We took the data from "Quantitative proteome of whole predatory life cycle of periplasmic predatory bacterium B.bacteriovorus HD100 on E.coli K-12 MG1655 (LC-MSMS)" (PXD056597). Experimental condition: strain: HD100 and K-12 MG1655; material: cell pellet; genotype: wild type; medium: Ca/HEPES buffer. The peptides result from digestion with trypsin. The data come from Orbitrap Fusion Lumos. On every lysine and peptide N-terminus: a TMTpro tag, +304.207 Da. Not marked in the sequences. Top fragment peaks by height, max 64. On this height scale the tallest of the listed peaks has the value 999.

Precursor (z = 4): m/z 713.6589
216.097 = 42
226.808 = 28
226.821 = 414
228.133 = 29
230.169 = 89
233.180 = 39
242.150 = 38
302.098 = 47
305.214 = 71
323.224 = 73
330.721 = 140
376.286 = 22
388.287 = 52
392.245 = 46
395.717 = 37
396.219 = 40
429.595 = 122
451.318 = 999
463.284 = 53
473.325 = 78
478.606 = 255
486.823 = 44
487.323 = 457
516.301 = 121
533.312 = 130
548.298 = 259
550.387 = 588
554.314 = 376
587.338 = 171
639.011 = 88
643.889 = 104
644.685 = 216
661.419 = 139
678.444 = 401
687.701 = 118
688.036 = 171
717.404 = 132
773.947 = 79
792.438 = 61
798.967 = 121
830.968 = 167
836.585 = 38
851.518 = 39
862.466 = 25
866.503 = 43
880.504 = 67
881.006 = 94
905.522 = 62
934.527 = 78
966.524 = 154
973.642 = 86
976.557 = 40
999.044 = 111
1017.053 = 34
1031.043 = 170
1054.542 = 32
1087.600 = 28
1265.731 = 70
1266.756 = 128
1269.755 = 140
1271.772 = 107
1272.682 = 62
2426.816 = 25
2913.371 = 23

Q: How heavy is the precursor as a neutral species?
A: 2850.606 Da, from (m/z − 1.00728) × 4.

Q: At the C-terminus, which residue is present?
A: Lysine, K.

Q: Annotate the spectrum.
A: 451.318: y1, 550.387: y2, 678.444: y3, 836.585: b2, 973.642: b3, 487.323: b3²⁺, 643.889: b6²⁺, 429.595: b6³⁺, 717.404: b7²⁺, 478.606: b7³⁺, 773.947: b8²⁺, 516.301: b8³⁺, 830.968: b9²⁺, 554.314: b9³⁺, 880.504: b10²⁺, 587.338: b10³⁺, 966.524: b12²⁺, 644.685: b12³⁺, 1031.043: b13²⁺, 687.701: b13³⁺, 661.419: y3-NH3, 376.286: a1, 228.133: int. LN, 242.150: int. IQ, 302.098: int. GDE, 305.214: intact tag, 688.036: b13³⁺ isotope, 881.006: b10²⁺ isotope

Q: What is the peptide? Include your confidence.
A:
1. VKHPSEM(+15.99)LNVGDEIQVK (99%)
Apparently also in the isolation window: SAIESIAK, charge 2, m/z 713.94; its peaks: 463.284: b2, 792.438: b5, 851.518: y5, 905.522: b6, 976.557: b7